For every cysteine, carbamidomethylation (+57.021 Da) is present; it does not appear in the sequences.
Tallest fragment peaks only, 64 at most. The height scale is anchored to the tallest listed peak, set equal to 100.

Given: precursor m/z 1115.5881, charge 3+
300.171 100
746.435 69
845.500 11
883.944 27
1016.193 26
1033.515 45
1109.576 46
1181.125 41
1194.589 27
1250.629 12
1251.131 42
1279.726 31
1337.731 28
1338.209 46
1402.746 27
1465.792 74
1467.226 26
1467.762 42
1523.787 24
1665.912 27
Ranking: {"LWLEEGGAKPAFVSGHSLGEYSALVAAGSISLK": 0.65, "LWLEEGGAKPAFVSGHSLGEYSALVAAGSLSLK": 0.20}
Peaks accounted for, taking the likeliest candidate: 300.171 -> b2; 1465.792 -> y15; 746.435 -> y8; 1109.576 -> precursor-H2O+++; 1033.515 -> b20++; 1467.762 -> b14-H2O; 1181.125 -> y24++; 1279.726 -> y13; 1337.731 -> y28++; 1665.912 -> y17; 883.944 -> b17++; 1250.629 -> b24++; 845.500 -> y9

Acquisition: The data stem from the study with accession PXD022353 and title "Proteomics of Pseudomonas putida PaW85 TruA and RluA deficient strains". Organism: Pseudomonas putida KT2440. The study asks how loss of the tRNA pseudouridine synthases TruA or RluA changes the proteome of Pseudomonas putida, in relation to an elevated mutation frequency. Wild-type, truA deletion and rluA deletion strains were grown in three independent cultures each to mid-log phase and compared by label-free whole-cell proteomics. Experimental condition: strain: PaW85 (KT2440 isogenic); material: whole cells; genotype: wild type; medium: M9 glucose + casamino acids; time: mid-log phase. Enzyme: trypsin. The mass spectrometer used for acquisition was LTQ Orbitrap XL.